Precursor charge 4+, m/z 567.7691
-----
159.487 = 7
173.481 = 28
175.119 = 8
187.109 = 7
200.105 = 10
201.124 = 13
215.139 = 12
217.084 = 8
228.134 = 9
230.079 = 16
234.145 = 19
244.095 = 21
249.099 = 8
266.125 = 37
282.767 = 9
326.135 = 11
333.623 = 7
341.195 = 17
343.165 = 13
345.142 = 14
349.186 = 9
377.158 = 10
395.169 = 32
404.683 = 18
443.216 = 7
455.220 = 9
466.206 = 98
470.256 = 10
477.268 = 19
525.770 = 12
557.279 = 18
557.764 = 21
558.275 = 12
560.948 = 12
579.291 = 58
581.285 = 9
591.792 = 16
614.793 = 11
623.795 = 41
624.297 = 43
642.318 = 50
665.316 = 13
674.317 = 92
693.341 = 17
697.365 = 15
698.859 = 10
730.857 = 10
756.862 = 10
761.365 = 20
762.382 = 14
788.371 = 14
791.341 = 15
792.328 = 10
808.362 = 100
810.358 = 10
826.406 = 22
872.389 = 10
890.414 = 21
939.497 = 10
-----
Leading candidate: HQEALNDLTDQLEHM(+15.99)GK(+58.01)SK
Certainty: more likely than not, 70%
Neutral mass: 2267.047 Da
Assignments: 215.139 is LT internal, 217.084 is TD internal, 228.134 is LN internal, 230.079 is ND internal, 234.145 is y2, 244.095 is DQ internal, 249.099 is b2-NH3, 266.125 is b2, 343.165 is LND internal, 345.142 is TDQ internal, 377.158 is b3-H2O, 395.169 is b3, 404.683 is b7^2+, 466.206 is b4, 477.268 is y4, 557.279 is y9-H2O^2+, 557.764 is y9-NH3^2+, 579.291 is b5, 591.792 is y10-CH4SO^2+, 614.793 is y10-H2O^2+, 623.795 is y10^2+, 624.297 is y10^2+ isotope, 642.318 is y11-CH4SO^2+, 665.316 is y11-H2O^2+, 674.317 is y11^2+, 693.341 is b6, 697.365 is y6-CH4SO, 698.859 is y12-CH4SO^2+, 730.857 is y12^2+, 761.365 is y6, 788.371 is y13^2+, 791.341 is b7-NH3, 808.362 is b7, 826.406 is y7-CH4SO, 872.389 is y7-H2O, 890.414 is y7, 939.497 is y8-CH4SO

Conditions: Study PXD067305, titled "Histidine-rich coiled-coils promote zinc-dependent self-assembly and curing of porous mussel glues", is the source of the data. Source organism: Mytilus edulis. Proteolysis was carried out with trypsin. Mass spectrometer: Orbitrap Fusion.